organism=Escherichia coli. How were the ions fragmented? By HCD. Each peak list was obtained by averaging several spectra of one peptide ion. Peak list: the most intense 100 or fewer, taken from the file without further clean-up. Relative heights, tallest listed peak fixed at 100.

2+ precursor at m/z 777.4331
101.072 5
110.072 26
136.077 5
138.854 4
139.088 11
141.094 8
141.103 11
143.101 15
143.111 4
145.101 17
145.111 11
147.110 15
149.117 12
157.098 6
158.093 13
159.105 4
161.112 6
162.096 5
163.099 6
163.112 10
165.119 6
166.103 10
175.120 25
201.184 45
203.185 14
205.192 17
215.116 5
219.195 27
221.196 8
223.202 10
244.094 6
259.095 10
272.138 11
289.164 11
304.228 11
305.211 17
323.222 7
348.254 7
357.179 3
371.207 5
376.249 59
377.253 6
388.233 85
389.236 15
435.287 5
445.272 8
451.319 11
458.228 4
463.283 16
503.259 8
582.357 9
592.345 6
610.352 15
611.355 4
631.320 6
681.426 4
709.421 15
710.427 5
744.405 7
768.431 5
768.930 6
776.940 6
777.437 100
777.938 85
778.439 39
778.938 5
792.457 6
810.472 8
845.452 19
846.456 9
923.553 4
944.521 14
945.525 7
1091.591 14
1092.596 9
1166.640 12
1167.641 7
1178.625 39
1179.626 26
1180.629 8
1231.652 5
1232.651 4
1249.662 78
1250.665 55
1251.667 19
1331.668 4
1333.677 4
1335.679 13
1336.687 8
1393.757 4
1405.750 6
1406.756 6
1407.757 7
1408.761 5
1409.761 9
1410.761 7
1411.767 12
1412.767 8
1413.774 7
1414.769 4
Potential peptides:
1. (itraq8)-ASFVTLQDVGGR - 0.99
Elemental formula: C61[13C]7H112N19[15N]O21 | Backbone bonds with an ion: 10 of 11
Fragment ions:
mz,ion
175.12,y1
289.16,y3
388.23,y4
503.26,y5
631.32,y6
744.41,y7
845.45,y8
944.52,y9
1091.59,y10
1178.63,y11
376.25,b1
463.28,b2
610.35,b3
709.42,b4
810.47,b5
923.55,b6
1166.64,b8
158.09,y1-NH3
215.12,y2-NH3
272.14,y3-NH3
371.21,y4-NH3
445.27,b2-H2O
592.35,b3-H2O
792.46,b5-H2O
348.25,a1
435.29,a2
582.36,a3
681.43,a4
768.43,precursor-H2O 2+
768.93,precursor-NH3 2+
777.44,precursor 2+
157.10,internal VG
244.09,internal QD
357.18,internal LQD
458.23,internal TLQD
101.07,imm. Q
305.21,intact tag
377.25,b1 iso1
389.24,y4 iso1
611.36,b3 iso1
710.43,b4 iso1
777.94,precursor 2+ iso1
778.44,precursor 2+ iso2
778.94,precursor 2+ iso3
846.46,y8 iso1
945.53,y9 iso1
1092.60,y10 iso1
1167.64,b8 iso1
1179.63,y11 iso1
1180.63,y11 iso2